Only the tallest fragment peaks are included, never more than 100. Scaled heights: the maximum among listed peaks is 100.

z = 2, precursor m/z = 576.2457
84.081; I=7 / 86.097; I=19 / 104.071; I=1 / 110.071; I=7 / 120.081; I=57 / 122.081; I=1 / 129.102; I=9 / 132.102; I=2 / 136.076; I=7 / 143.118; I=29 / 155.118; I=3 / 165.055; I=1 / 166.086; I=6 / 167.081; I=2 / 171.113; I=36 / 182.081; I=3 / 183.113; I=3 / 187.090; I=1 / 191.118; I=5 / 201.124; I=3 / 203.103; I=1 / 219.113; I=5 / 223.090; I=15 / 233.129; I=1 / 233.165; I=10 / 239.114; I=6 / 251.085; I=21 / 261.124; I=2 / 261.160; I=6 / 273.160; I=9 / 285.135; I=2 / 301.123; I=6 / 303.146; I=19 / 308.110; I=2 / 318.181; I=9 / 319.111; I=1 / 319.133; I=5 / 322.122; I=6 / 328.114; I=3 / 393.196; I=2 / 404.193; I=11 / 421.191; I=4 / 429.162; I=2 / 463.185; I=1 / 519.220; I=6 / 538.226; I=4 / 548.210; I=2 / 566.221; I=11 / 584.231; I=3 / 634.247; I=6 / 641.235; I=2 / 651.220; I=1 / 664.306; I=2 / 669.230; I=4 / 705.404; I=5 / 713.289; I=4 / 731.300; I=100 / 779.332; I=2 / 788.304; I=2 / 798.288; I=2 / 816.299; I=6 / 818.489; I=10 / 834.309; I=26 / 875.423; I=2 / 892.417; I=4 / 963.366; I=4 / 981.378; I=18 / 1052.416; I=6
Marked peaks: 110.071 H immonium, 120.081 F immonium, 143.118 a2, 166.086 y1, 171.113 b2, 191.118 int. AF-CO, 219.113 int. AF, 223.090 int. FC-CO, 239.114 int. TH, 251.085 int. FC, 285.135 y2-H2O, 303.146 y2, 318.181 b3, 322.122 int. AFC, 328.114 int. PDD, 393.196 a4, 404.193 y3, 421.191 b4, 429.162 int. PDDT, 519.220 y4, 566.221 int. PDDTH, 634.247 y5, 713.289 y6-H2O, 731.300 y6, 816.299 y7-H2O, 834.309 y7, 963.366 y8-H2O, 981.378 y8, 1052.416 y9
Proposed sequence: VAFCPDDTHF
Confidence: 0.99
Matched intensity: 74% | From protein: Superkiller complex protein 8 (SKIC8, Q9GZS3) | Protein positions: 238-247 | Organism: Homo sapiens | Stretches of unproven order: none

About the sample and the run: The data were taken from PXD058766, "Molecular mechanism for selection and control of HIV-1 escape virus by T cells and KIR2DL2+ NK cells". The study's record names Homo sapiens and Human immunodeficiency virus 1. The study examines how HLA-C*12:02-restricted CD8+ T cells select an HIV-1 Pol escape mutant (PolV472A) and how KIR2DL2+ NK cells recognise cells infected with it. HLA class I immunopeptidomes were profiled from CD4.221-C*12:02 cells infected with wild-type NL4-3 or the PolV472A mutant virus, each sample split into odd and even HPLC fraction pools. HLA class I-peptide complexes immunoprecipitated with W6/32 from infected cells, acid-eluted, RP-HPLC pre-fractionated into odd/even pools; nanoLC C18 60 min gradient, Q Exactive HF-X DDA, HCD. The sample: strain: CD4.221-C*12:02; material: B lymphoblastoid cells; treatment: HIV-1 NL4-3 PolV472A infection; genotype: virus Pol V472A mutant; time: 3 days post infection; extract: HLA class I peptides (W6/32 immunoprecipitation); fraction: even fraction pool. Digestion protocol: none (no protease).